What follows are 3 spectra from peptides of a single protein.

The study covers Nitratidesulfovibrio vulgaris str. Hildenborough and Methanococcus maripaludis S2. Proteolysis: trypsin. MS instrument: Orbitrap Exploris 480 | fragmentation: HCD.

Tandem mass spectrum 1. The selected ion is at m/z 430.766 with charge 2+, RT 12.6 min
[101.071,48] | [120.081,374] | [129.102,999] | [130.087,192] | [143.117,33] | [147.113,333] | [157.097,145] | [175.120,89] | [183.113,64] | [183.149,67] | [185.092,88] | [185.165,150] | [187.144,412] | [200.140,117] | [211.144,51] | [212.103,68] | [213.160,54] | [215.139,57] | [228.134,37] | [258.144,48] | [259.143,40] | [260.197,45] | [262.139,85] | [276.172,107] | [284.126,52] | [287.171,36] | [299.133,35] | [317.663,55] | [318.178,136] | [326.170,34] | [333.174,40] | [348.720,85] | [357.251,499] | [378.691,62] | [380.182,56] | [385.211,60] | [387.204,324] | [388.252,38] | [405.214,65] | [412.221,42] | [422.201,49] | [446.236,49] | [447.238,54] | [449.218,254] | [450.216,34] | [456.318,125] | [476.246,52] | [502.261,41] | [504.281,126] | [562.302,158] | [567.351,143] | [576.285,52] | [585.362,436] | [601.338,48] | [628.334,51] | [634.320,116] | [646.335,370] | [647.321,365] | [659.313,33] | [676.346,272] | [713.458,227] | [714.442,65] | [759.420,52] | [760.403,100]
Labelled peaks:
m/z 120.081: F immonium
m/z 129.102: y1-18
m/z 130.087: y1-17
m/z 147.113: y1
m/z 259.143: b2-17
m/z 260.197: y2
m/z 276.172: b2
m/z 326.170: EVP internal
m/z 348.720: y6-17^2+
m/z 357.251: y3
m/z 387.204: b3-18
m/z 405.214: b3
m/z 456.318: y4
m/z 504.281: b4
m/z 567.351: y5-18
m/z 585.362: y5
m/z 601.338: b5
m/z 713.458: y6
First choice: FKEVPIK
Reliability: very high
Next best: none
Likely interfering peptide: SPNIMGGGK, 2+, precursor 430.72. Ions: b2 185.092, b3 299.133, y4 318.178, b4 412.221, y5 449.218, y6 562.302, y7 676.346

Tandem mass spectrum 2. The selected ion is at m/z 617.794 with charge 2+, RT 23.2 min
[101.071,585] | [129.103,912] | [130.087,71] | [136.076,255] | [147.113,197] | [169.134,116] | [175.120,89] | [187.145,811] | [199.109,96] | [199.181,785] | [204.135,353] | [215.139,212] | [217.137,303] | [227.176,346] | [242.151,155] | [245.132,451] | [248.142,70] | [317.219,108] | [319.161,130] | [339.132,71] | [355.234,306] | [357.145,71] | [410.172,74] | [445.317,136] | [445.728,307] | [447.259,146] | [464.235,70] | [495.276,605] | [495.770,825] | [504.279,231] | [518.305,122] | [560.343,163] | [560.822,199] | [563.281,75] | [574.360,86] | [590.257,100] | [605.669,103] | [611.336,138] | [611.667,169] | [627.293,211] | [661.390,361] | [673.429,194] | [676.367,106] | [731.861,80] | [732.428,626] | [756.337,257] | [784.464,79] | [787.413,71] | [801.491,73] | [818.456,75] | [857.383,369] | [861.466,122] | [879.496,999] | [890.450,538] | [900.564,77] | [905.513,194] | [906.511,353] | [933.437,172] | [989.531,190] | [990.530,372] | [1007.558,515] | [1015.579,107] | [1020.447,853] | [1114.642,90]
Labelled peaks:
m/z 136.076: Y immonium
m/z 175.120: y1
m/z 187.145: a2
m/z 215.139: b2
m/z 464.235: y4
m/z 627.293: y5
m/z 756.337: y6
m/z 857.383: y7
m/z 1020.447: y8
First choice: TIYTEYSMAR
Reliability: very high
Next best: none
Likely interfering peptide: LLQFASEKLGK, 2+, precursor 617.37. Ions: y1 147.113, y2 204.135, b2 227.176, y3 317.219, b3 355.234, y4 445.317, y5 574.360, y6 661.390, y7 732.428, y8 879.496, y9 1007.558

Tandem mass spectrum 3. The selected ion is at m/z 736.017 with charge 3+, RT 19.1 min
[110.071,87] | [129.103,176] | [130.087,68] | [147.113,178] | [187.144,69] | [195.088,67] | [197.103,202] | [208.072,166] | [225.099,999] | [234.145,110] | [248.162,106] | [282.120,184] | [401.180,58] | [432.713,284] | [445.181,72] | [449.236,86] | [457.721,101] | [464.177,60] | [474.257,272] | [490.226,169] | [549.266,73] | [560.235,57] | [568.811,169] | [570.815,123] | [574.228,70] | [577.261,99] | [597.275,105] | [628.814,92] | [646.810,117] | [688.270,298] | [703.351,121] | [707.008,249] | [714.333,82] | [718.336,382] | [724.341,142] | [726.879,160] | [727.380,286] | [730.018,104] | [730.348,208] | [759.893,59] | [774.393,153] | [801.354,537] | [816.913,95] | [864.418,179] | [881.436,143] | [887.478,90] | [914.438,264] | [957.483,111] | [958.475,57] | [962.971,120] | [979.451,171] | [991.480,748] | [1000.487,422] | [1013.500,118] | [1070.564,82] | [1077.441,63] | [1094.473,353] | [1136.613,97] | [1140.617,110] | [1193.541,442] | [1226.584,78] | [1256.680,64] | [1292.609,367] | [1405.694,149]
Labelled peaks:
m/z 110.071: H immonium
m/z 129.103: y1-18
m/z 130.087: y1-17
m/z 147.113: y1
m/z 195.088: HG internal
m/z 197.103: a2
m/z 225.099: b2
m/z 234.145: y2
m/z 282.120: b3
m/z 401.180: b7^2+
m/z 432.713: y8^2+
m/z 445.181: b4
m/z 449.236: y4
m/z 457.721: b8^2+
m/z 464.177: GYEN internal
m/z 490.226: y9^2+
m/z 574.228: b5
m/z 597.275: y11^2+
m/z 646.810: y12^2+
m/z 688.270: b6
m/z 703.351: y13^2+
m/z 707.008: y19^3+
m/z 730.018: precursor-18^3+
m/z 730.348: precursor-17^3+
m/z 759.893: y14^2+
m/z 801.354: b7
m/z 816.913: y15^2+
m/z 864.418: y8
m/z 881.436: y16^2+
m/z 914.438: b8
m/z 962.971: y17^2+
m/z 979.451: y9
m/z 991.480: y18^2+
m/z 1013.500: b9
m/z 1077.441: y10-17
m/z 1094.473: y10
m/z 1193.541: y11
m/z 1292.609: y12
m/z 1405.694: y13
First choice: SHGYENIIVVDDGSRDNTSK
Reliability: very high
Next best: none

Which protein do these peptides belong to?
Glycosyl transferase, family 2 (MMP1170, Q6LY23, Methanococcus maripaludis).

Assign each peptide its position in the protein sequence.
SHGYENIIVVDDGSRDNTSK (28-47), FKEVPIK (194-200), TIYTEYSMAR (201-210).

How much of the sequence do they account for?
Sequence coverage is 16% (37 of 230 residues).